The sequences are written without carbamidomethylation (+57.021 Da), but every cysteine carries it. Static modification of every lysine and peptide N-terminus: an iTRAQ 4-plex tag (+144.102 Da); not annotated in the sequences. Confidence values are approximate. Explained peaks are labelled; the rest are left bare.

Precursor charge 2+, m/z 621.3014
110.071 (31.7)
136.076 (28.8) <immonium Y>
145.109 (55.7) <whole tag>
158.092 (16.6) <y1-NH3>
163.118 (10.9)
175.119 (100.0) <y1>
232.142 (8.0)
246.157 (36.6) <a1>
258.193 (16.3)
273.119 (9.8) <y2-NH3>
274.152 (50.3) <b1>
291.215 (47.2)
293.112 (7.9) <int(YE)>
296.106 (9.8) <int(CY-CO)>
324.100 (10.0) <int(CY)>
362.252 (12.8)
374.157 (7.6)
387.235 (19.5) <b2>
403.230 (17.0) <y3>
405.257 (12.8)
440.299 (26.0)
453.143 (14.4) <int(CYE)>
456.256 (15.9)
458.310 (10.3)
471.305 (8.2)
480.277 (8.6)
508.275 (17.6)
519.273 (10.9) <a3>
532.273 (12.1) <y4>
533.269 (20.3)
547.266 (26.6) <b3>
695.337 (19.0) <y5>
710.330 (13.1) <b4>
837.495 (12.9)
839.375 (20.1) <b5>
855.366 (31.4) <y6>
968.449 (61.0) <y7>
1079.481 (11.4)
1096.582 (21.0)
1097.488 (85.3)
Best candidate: ELCYELDR (0.99)
Modified residues: only the fixed ones
Monoisotopic mass: 1240.5880 Da
Mass error: +0.2 ppm
Bond coverage: 6 of 7
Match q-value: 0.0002
Protein: Tektin-5 (Tekt5, G5E8A8)
Protein's organism: Mus musculus
Measured neutral mass: 1240.588 Da
Order not fixed by the main ion series: L6-D7

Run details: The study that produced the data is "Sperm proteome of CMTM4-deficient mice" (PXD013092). The sample was obtained from Mus musculus. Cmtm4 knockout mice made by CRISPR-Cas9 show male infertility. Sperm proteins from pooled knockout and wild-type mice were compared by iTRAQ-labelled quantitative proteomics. Sample details: material: sperm; itraq mix: Cmtm4 knockout and wild type. Enzyme: trypsin. Acquisition was done on Q Exactive.